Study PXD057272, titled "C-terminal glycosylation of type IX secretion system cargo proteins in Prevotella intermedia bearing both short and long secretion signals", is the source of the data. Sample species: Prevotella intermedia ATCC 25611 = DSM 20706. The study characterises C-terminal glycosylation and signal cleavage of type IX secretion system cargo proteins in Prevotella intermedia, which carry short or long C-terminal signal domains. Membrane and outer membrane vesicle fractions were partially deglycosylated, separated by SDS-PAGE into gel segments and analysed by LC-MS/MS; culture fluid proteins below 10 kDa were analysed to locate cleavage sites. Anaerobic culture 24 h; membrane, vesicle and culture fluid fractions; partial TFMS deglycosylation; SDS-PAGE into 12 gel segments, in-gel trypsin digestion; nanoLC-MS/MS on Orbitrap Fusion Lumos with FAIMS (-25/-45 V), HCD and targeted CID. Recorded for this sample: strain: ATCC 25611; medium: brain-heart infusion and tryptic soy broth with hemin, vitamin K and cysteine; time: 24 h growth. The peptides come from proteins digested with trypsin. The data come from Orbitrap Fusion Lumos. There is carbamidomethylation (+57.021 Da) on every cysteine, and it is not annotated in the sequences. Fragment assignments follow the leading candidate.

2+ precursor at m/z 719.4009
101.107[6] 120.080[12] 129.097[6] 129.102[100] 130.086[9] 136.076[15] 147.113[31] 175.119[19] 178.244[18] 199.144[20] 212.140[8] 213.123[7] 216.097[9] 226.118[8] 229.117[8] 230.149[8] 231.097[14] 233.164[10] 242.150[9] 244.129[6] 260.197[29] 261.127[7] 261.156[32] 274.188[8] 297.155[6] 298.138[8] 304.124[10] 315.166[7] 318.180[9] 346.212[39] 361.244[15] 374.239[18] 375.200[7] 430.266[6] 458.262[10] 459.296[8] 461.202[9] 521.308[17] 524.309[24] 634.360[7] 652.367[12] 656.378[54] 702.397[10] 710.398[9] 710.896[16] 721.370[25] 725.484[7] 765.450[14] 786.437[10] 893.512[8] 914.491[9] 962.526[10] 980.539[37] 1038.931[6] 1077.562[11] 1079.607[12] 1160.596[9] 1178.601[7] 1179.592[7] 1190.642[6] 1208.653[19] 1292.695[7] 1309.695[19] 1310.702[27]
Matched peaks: [(101.107, "a(1)"), (129.102, "y(1)-H2O"), (130.086, "y(1)-NH3"), (136.076, "Y immonium"), (147.113, "y(1)"), (212.140, "b(2)-H2O"), (213.123, "b(2)-NH3"), (216.097, "int. SQ"), (229.117, "int. EV"), (230.149, "b(2)"), (231.097, "int. TE"), (242.150, "int. QL"), (260.197, "y(2)"), (297.155, "int. VSQ-H2O"), (315.166, "int. VSQ"), (361.244, "y(3)"), (430.266, "a(4)"), (458.262, "b(4)"), (524.309, "y(4)"), (634.360, "y(5)-H2O"), (652.367, "y(5)"), (710.398, "parent-H2O(2+)"), (710.896, "parent-NH3(2+)"), (765.450, "y(6)"), (786.437, "b(7)"), (893.512, "y(7)"), (914.491, "b(8)"), (962.526, "y(8)-H2O"), (980.539, "y(8)"), (1077.562, "b(9)"), (1079.607, "y(9)"), (1160.596, "b(10)-H2O"), (1178.601, "b(10)"), (1190.642, "y(10)-H2O"), (1208.653, "y(10)"), (1309.695, "y(11)"), (1310.702, "y(11) M+1")]
Candidates: {"KTEVSQLQYTLK": 0.99}
PTMs: none
Formula: C64H108N16O21
Precursor mass error: -0.2 ppm
Measured neutral mass: 1436.787 Da